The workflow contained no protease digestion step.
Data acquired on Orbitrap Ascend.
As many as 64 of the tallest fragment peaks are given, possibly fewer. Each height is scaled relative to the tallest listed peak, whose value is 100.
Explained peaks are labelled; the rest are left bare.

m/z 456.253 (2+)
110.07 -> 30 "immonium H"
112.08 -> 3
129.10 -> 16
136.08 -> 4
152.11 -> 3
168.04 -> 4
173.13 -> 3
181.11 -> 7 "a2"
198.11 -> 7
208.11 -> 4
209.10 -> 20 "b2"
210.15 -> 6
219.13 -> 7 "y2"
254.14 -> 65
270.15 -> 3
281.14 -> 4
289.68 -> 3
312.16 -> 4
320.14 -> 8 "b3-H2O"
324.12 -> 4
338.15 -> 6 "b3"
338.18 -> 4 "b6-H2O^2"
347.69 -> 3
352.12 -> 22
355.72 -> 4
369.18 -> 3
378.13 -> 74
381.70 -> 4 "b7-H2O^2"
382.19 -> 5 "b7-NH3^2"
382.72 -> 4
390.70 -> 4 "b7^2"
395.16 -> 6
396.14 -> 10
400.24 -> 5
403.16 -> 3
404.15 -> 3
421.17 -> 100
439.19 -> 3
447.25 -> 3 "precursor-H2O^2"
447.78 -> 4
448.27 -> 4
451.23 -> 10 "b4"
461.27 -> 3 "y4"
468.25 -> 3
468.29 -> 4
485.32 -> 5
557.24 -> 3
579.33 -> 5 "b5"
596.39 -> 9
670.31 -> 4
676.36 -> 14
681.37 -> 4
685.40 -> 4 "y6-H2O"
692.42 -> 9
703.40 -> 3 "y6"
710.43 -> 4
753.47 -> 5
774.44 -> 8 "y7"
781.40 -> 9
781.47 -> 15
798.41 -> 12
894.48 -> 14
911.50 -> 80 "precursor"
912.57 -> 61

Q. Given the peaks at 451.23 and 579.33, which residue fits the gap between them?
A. With a residue mass of 128.09, lysine (K) matches the gap of 128.10.

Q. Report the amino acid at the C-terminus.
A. The residue is leucine or isoleucine (L/I).

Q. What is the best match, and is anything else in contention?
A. HAEIKNSL
Confidence: 99%
Other possibilities: none found

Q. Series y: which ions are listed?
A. y2, y4, y6 and y7.